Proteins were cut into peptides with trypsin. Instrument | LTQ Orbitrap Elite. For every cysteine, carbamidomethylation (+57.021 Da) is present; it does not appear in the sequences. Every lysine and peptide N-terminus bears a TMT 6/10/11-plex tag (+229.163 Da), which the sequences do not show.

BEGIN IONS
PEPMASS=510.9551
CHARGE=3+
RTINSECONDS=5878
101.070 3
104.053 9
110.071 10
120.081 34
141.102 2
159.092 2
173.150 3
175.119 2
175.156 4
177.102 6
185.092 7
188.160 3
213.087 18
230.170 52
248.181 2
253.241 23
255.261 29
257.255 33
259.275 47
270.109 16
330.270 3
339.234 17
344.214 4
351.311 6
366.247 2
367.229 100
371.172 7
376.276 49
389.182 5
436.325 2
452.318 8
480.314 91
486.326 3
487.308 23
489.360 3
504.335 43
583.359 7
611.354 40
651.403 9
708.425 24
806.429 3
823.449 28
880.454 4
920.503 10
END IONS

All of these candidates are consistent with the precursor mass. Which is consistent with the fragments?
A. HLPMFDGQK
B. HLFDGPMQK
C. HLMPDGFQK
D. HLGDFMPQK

(C)

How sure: 0.99
Matched peaks: [(367.229, "b1"), (480.314, "b2"), (230.170, "whole tag"), (376.276, "y1"), (504.335, "y2"), (611.354, "b3"), (120.081, "imm. F"), (708.425, "y4"), (487.308, "y2-NH3"), (213.087, "internal-PD"), (339.234, "a1"), (270.109, "internal-PDG"), (110.071, "imm. H"), (920.503, "y6"), (104.053, "imm. M"), (651.403, "y3"), (452.318, "a2"), (583.359, "a3"), (185.092, "internal-PD-CO"), (880.454, "b6"), (101.070, "imm. Q"), (486.326, "y2-H2O"), (806.429, "y5-NH3")]